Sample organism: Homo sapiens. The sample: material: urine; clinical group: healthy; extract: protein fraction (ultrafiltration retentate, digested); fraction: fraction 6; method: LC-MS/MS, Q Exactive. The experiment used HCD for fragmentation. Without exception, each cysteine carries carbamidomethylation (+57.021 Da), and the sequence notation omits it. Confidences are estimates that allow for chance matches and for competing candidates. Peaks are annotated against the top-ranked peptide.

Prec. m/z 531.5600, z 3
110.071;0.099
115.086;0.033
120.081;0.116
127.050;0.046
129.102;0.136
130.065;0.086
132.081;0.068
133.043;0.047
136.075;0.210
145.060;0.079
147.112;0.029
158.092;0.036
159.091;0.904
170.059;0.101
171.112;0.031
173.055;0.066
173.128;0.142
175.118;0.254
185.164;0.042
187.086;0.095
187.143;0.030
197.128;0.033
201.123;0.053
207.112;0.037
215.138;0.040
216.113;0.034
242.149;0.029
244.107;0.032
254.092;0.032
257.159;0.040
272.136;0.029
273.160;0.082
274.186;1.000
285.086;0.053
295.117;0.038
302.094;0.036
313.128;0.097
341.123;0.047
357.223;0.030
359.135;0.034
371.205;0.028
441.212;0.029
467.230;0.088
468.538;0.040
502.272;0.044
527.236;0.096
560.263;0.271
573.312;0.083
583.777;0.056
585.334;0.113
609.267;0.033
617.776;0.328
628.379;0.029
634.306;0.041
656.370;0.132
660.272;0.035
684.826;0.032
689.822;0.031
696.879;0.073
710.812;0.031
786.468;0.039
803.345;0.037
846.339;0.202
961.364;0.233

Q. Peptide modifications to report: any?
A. No modifications to list.

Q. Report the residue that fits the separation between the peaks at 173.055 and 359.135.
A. The gap equals 186.080 and corresponds to tryptophan (W), which has a residue mass of 186.079.

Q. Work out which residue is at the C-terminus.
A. It is arginine (R).

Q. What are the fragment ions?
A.
- y1 +R, 175.118
- y2 +V, 274.186
- y4²⁺ +RD, 273.160
- y7²⁺ +LCD, 467.230
- y9²⁺ +GE, 560.263
- y10²⁺ +D, 617.776
- y11²⁺ +W, 710.812
- b2 +DG, 173.055
- b3 +W, 359.135
- y1-NH3, 158.092
- y2-NH3, 257.159
- y3-H2O, 371.205
- y6-NH3, 803.345
- y10-NH3²⁺, 609.267
- b3-H2O, 341.123
- a2, 145.060
- internal GW-CO, 216.113
- internal GW, 244.107
- internal DR, 272.136
- Imm-C(cam), 133.043
- Imm-W, 159.091

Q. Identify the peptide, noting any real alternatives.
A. DGWDGELCDRDVR
Est. probability: 0.90

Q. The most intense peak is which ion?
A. The ion y2 gives the peak at m/z 274.186; it corresponds to the last 2 residues (VR), charge 1+.

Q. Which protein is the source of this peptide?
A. Protein delta homolog 1 (DLK1, P80370), residues 78 to 90.

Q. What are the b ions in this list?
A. b2 and b3.

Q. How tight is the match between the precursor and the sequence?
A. Calculated m/z 531.5634 implies an error of -6.5 ppm.